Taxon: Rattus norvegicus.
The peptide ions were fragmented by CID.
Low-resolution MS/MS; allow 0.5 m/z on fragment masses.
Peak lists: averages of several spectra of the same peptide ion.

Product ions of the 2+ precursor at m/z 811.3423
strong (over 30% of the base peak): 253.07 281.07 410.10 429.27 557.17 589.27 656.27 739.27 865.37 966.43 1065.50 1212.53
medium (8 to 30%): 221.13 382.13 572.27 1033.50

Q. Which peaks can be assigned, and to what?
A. 429.27 = y5 | 589.27 = y6 +C[+57.0215] | 865.37 = y8 +FE | 966.43 = y9 +T | 1065.50 = y10 +V | 1212.53 = y11 +F | 281.07 = b2 +C[+39.9949]H | 410.10 = b3 +E | 557.17 = b4 +F | 656.27 = b5 +V | 1033.50 = b8 +TFE | 572.27 = y6-NH3 | 739.27 = b6-H2O | 253.07 = a2 | 382.13 = a3

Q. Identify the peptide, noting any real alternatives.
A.
1. C[+39.9949]HEFVTFEC[+57.0215]PGAGK | confident

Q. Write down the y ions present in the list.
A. y5, y6, y8, y9, y10 and y11.